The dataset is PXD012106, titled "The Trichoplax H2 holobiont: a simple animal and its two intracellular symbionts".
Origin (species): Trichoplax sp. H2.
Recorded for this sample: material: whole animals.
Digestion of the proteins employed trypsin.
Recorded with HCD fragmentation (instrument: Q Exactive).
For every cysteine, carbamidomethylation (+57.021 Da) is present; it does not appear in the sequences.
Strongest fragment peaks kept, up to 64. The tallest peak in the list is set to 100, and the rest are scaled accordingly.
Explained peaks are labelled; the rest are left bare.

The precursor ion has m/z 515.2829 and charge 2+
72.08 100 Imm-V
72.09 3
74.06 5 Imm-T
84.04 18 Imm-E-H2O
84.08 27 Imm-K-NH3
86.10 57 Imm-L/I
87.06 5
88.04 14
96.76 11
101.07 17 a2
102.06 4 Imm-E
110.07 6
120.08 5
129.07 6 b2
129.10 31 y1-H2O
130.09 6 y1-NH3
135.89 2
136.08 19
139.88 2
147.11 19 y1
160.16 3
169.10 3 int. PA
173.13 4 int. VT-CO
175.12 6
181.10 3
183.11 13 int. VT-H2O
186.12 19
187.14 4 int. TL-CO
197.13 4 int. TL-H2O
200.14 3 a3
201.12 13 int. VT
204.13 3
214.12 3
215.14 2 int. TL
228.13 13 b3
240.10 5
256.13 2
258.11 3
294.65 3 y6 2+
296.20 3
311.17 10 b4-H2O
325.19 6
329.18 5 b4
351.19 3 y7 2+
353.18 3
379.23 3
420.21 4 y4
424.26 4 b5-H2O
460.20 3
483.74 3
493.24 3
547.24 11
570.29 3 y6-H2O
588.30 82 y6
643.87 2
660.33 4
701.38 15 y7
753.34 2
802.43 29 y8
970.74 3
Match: GAVTLPASGEK (confidence 99%)
PTMs: none | Calculated mass: 1028.5502 Da | Mass error: +1.0 ppm | Matched intensity: 76% | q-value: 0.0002 | Measured neutral mass: 1028.551 Da